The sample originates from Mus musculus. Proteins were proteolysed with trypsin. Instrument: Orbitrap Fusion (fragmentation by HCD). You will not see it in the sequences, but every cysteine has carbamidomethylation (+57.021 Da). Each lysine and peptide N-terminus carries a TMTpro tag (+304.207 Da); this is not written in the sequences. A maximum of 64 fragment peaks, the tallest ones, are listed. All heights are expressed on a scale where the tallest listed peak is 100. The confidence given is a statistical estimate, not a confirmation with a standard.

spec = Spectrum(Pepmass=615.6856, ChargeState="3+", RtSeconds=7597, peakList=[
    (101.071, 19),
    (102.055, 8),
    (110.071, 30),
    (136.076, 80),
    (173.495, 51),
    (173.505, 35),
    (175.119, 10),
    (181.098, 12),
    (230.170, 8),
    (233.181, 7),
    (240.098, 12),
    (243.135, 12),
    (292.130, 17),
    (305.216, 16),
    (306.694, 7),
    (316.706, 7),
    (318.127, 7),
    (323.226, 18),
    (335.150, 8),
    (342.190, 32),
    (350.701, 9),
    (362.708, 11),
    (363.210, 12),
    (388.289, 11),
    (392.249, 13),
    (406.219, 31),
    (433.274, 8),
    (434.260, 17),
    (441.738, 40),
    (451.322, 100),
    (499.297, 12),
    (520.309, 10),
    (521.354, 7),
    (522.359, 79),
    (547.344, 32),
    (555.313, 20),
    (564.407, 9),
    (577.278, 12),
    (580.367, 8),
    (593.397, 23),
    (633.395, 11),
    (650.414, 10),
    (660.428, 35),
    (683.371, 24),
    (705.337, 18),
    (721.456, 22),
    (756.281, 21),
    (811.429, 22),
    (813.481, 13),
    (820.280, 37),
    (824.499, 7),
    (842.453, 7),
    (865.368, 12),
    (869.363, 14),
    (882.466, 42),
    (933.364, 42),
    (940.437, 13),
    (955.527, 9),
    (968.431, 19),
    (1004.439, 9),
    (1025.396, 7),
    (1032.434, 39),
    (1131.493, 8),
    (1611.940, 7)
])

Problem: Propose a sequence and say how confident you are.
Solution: SYQQALEGAAAK 99%

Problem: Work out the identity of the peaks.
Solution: 101.071 is immonium Q; 102.055 is immonium E; 136.076 is immonium Y; 305.216 is cleaved tag; 392.249 is b1; 451.322 is y1; 522.359 is y2; 555.313 is b2; 593.397 is y3; 683.371 is b3; 721.456 is y5; 811.429 is b4; 882.466 is b5

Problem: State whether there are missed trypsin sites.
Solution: Count: 0.

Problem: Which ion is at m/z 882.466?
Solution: m/z 882.466 is b5: the first 5 residues (SYQQA), charge 1+.

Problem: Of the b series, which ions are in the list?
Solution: b1, b2, b3, b4 and b5.